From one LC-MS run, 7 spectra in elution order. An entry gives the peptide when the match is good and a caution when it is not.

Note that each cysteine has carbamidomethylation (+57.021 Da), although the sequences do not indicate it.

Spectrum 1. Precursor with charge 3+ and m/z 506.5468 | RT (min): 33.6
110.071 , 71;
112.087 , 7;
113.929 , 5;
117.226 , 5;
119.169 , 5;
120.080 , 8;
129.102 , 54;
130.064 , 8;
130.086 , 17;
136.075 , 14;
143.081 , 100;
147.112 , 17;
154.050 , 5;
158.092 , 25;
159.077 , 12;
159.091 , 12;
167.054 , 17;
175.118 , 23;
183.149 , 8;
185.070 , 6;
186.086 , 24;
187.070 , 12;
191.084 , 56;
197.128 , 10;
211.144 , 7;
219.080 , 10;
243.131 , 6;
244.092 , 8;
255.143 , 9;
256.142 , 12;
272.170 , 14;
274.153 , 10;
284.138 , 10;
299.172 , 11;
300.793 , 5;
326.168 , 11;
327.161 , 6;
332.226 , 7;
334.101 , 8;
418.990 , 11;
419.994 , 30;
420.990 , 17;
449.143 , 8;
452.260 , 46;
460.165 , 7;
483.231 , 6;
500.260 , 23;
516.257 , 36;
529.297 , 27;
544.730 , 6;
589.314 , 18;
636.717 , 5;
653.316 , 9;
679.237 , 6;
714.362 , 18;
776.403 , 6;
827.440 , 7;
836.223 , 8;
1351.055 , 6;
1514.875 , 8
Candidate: SMDAGDTWHPM[+15.9949]PR via the M+1 peak
Chance of being right: 0.95
Fragment assignments: 175.118 is y(1) | 272.170 is y(2) | 516.257 is y(4) | 653.316 is y(5) | 327.161 is y(5)²⁺ | 219.080 is b(2) | 334.101 is b(3) | 158.092 is y(1)-NH3 | 255.143 is y(2)-NH3 | 452.260 is y(4)-CH4SO | 589.314 is y(5)-CH4SO | 191.084 is a(2) | 244.092 is DAG internal | 110.071 is immonium H | 112.087 is immonium R-NH3 | 159.091 is immonium W

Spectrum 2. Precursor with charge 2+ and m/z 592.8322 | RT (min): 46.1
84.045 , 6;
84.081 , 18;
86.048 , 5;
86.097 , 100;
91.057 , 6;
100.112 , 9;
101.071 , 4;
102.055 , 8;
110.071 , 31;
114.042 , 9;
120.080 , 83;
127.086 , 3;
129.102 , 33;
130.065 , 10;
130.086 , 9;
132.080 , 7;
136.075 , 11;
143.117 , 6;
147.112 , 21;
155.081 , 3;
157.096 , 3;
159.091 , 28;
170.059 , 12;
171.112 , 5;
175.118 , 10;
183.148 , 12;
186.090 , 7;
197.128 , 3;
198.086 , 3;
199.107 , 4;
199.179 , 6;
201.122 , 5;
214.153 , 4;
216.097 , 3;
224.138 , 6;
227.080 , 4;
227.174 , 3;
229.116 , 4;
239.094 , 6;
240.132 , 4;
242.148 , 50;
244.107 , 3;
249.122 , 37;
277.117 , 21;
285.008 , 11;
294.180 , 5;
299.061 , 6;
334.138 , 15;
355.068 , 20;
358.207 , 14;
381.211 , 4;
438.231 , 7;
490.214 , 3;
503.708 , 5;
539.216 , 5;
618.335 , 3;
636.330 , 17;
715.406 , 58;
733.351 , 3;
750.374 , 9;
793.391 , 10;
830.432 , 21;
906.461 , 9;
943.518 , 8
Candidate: AGIIDPTK[+27.9949]VSR
Chance of being right: 0.35
Alternative assignments: none of these (0.65)
Fragment assignments: 175.118 is y(1) | 715.406 is y(6) | 358.207 is y(6)²⁺ | 830.432 is y(7) | 943.518 is y(8) | 242.148 is b(3) | 224.138 is b(3)-H2O | 101.071 is a(2) | 214.153 is a(3) | 86.097 is immonium L/I

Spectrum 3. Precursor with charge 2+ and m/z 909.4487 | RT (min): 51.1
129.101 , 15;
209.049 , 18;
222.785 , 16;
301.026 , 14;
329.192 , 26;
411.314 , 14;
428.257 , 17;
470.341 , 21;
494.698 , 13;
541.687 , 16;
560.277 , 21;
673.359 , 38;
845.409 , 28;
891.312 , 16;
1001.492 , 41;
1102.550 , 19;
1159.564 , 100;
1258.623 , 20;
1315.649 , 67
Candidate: ASGSSLGVGTGVGDISGSPGR
Chance of being right: 0.90
Fragment assignments: 329.192 is y(3) | 560.277 is y(6) | 673.359 is y(7) | 845.409 is y(9) | 1001.492 is y(11) | 1102.550 is y(12) | 1159.564 is y(13) | 1315.649 is y(15) | 1258.623 is b(15)

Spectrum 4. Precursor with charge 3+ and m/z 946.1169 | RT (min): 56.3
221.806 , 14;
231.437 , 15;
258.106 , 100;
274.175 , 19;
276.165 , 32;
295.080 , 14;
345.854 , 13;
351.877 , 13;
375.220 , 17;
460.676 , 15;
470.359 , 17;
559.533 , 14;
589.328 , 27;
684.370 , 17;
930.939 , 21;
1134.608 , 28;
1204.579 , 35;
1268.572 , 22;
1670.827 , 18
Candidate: DAAIGKDQIGYINAHGTSTM[+15.9949]ADAIETR via the M+1 peak
Chance of being right: 0.50
Alternative assignments: DAAIGKDQIGYIN[+0.9840]AHGTSTM[+15.9949]ADAIETR (0.10); none of these (0.40)
A deamidated peptide is hard to tell from a heavier isotope of the unmodified one.
Fragment assignments, taking the likeliest candidate: 276.165 is y(2) | 589.328 is y(5) | 1268.572 is y(12) | 1204.579 is y(22)²⁺ | 258.106 is b(3)

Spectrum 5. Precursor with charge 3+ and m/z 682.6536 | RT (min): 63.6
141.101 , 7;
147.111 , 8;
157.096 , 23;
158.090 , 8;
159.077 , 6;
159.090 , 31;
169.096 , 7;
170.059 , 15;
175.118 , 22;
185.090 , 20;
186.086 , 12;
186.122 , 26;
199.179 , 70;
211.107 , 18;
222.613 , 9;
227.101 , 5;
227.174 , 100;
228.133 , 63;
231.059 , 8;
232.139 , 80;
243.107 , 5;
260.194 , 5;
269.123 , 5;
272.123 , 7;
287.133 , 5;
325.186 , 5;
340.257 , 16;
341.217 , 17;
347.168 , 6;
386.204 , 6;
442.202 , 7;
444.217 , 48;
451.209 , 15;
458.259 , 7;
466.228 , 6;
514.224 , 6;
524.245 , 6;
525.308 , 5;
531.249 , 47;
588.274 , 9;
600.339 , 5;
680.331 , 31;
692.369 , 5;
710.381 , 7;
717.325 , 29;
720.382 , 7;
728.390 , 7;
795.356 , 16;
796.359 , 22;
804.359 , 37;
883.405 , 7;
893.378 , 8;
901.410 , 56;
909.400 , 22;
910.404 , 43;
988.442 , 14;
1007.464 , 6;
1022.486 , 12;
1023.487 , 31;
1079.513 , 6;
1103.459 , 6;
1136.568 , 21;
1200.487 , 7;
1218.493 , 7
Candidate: VQLTTGAGVDDSPSWSPDGR via the M+1 peak
Chance of being right: 0.99
Fragment assignments: 175.118 is y(1) | 232.139 is y(2) | 347.168 is y(3) | 444.217 is y(4) | 222.613 is y(4)²⁺ | 531.249 is y(5) | 717.325 is y(6) | 804.359 is y(7) | 901.410 is y(8) | 451.209 is y(8)²⁺ | 988.442 is y(9) | 1103.459 is y(10) | 1218.493 is y(11) | 228.133 is b(2) | 341.217 is b(3) | 728.390 is b(8) | 158.090 is y(1)-NH3 | 514.224 is y(5)-NH3 | 883.405 is y(8)-H2O | 442.202 is y(8)-H2O²⁺ | 1200.487 is y(11)-H2O | 211.107 is b(2)-NH3 | 710.381 is b(8)-H2O | 157.096 is GV internal | 159.077 is TG internal | 185.090 is SP internal | 186.086 is GAG internal | 231.059 is DD internal | 272.123 is GVD internal | 287.133 is TGAG internal | 159.090 is immonium W

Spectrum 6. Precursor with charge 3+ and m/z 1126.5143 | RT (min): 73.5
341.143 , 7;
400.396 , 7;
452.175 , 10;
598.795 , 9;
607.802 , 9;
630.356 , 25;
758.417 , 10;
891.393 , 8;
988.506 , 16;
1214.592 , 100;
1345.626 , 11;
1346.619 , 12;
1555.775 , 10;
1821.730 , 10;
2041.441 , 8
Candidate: EAEGTAGSSPNHPVDGWEPLMPETEQPSTLGR via the M+1 peak
Chance of being right: 0.60
Alternative assignments: none of these (0.40)
Fragment assignments: 630.356 is y(6) | 758.417 is y(7) | 988.506 is y(9) | 1214.592 is y(11) | 607.802 is y(11)²⁺ | 1345.626 is y(12) | 1555.775 is y(14) | 598.795 is y(11)-H2O²⁺ | 1346.619 is y(12) 13C

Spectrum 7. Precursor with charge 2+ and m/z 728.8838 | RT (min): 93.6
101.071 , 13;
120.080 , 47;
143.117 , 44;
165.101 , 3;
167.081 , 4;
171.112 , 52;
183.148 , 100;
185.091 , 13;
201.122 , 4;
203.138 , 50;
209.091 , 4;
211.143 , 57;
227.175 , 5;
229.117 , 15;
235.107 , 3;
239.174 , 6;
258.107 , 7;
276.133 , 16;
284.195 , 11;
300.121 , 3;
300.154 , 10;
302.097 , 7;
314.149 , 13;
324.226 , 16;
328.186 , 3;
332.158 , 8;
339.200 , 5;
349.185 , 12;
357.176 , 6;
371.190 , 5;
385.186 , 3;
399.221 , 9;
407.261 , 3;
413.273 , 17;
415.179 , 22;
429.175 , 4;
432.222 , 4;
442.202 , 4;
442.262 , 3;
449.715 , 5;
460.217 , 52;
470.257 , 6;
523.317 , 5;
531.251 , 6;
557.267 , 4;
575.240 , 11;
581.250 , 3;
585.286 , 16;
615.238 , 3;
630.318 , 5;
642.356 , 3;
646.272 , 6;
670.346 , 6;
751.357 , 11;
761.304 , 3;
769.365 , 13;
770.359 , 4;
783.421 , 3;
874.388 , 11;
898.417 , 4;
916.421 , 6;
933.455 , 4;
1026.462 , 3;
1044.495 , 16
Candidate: AVLDADPSFQPILA
Chance of being right: 0.99
Fragment assignments: 203.138 is y(2) | 413.273 is y(4) | 171.112 is b(2) | 284.195 is b(3) | 399.221 is b(4) | 470.257 is b(5) | 585.286 is b(6) | 769.365 is b(8) | 1044.495 is b(10) | 751.357 is b(8)-H2O | 898.417 is b(9)-H2O | 143.117 is a(2) | 442.262 is a(5) | 300.154 is LDA internal | 302.097 is DAD internal | 314.149 is PSF-H2O internal | 324.226 is PIL internal | 328.186 is VLD internal | 332.158 is PSF internal | 339.200 is QPI internal | 415.179 is LDAD internal | 460.217 is PSFQ internal | 557.267 is PSFQP internal | 101.071 is immonium Q | 120.080 is immonium F

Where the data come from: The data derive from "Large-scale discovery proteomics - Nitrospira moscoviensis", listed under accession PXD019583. Origin (species): Nitrospira moscoviensis. Experimental condition: run type: fraction series; strain: M-1; genome: NZ_CP011801.1; material: cells; medium: NOB mineral salts medium with nitrite; setting: membrane bioreactor, steady state; extract: soluble protein fraction, high pH reversed-phase fractionated; fraction: high pH fraction 4. Protein digestion was performed with trypsin. Data were collected on Q Exactive.